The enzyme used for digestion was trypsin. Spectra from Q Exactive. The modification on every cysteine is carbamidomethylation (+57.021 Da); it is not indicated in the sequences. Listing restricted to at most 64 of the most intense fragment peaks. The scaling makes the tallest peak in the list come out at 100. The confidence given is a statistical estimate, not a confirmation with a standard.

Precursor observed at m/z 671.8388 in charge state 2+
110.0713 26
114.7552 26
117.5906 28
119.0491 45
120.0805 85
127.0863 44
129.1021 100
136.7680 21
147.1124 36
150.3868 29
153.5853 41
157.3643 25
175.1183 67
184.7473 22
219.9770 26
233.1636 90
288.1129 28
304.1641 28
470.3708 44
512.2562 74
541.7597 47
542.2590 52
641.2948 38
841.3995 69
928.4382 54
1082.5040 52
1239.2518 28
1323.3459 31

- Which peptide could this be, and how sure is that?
  - LFGPSSLEHAER [99%]

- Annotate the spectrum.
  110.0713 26 imm(H)
114.7552 26 unknown
117.5906 28 unknown
119.0491 45 unknown
120.0805 85 imm(F)
127.0863 44 unknown
129.1021 100 unknown
136.7680 21 unknown
147.1124 36 unknown
150.3868 29 unknown
153.5853 41 unknown
157.3643 25 unknown
175.1183 67 y1
184.7473 22 unknown
219.9770 26 unknown
233.1636 90 a2
288.1129 28 unknown
304.1641 28 y2
470.3708 44 unknown
512.2562 74 y4
541.7597 47 y10++
542.2590 52 y10++ iso1
641.2948 38 y5
841.3995 69 y7
928.4382 54 y8
1082.5040 52 y10
1239.2518 28 unknown
1323.3459 31 unknown